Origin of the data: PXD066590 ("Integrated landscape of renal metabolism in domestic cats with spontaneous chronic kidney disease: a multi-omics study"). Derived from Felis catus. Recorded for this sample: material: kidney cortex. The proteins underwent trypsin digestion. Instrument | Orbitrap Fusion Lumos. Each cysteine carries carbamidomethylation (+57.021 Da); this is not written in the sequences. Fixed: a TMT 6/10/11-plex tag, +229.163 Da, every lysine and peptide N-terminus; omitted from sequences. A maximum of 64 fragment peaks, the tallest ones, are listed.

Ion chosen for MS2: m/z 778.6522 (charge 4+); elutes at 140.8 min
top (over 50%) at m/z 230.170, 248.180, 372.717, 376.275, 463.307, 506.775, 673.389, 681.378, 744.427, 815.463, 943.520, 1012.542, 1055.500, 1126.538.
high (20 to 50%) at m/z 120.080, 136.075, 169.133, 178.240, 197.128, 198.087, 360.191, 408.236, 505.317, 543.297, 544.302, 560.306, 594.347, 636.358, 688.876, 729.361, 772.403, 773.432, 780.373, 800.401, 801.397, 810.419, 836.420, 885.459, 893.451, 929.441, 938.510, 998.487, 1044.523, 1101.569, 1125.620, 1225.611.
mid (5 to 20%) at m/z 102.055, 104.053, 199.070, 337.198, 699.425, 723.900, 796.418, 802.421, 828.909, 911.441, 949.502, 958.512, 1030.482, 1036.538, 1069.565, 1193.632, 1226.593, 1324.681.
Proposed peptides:
1. AVCLAAQSIGTGDSNIVVAGGMESMSK | confident
Theoretical neutral mass: 3110.5816 Da | Mass error: -0.6 ppm | Explained intensity: 48% | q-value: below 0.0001 | Measured neutral mass: 3110.580 Da | Order not fixed by the main ion series: A1-C3, S8-I16, G21-M22
What each peak is:
  376.275 y1
  463.307 y2
  744.427 b5
  1126.538 y9
  815.463 b6
  673.389 b4
  230.170 intact tag
  681.378 y4
  1055.500 y8
  1012.542 b8-H2O
  943.520 b7
  560.306 b3
  1225.611 y10
  810.419 y5
  594.347 y3
  998.487 y7
  1125.620 b9-H2O
  104.053 immonium M
  102.055 immonium E
  1324.681 y11